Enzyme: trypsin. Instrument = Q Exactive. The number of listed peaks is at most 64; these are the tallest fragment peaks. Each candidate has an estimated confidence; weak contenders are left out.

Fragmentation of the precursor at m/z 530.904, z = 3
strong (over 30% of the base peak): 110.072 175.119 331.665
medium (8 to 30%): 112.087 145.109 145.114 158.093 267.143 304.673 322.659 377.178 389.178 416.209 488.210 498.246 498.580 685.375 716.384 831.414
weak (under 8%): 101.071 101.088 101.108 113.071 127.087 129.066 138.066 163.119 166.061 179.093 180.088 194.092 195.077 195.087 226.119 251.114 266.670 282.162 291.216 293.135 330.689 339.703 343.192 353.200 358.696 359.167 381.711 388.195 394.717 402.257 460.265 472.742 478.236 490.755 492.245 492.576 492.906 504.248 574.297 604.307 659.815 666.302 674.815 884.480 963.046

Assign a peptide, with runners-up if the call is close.
[iTRAQ4plex]-K[iTRAQ4plex]DS[Phospho]DDERSDR
How sure: 0.99
Other contenders: none

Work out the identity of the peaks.
R-NH3 immonium 112.087, cleaved tag 145.109, y1-NH3+ 158.093, y1+ 175.119, y3-H2O++ 180.088, b2++ 266.670, y4++ 267.143, y5-H2O++ 322.659, y5++ 331.665, b4-H3PO4++ 358.696, y3-H2O+ 359.167, y3+ 377.178, y6++ 389.178, b5-H3PO4++ 416.209, internal DERS 488.210, parent-H3PO4+++ 498.246, parent-H3PO4+++ isotope 498.580, b9-H3PO4++ 659.815, b4-H3PO4+ 716.384, b5-H3PO4+ 831.414

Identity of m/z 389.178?
The peak at m/z 389.178 is the ion y6++, which here means the last 6 residues (DERSDR), charge 2+.